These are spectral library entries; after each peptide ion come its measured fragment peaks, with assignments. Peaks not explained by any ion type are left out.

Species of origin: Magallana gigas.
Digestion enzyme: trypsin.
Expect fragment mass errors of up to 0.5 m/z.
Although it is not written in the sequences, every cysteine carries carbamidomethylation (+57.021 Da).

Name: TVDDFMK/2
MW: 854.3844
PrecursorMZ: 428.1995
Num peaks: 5
173.09 25 a2
201.09 18 b2
419.16 7 prec-H2O++
655.27 100 y5
656.24 26 y5 iso1
Estimated probability: 0.95

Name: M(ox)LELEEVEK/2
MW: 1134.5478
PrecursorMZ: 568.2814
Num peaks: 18
233.16 8 a2
261.18 8 b2
375.26 2 y3
390.25 11 b3
391.33 2 b3 iso1
503.27 4 b4
504.39 7 y4
559.08 100 prec-H2O++
632.40 3 b5
633.34 12 y5
634.30 4 y5 iso1
746.39 20 y6
747.41 7 y6 iso1
858.49 13 y7-NH3
859.47 9 y7-NH3 iso1
875.43 23 y7
876.42 10 y7 iso1
989.41 3 b8
Estimated probability: 0.99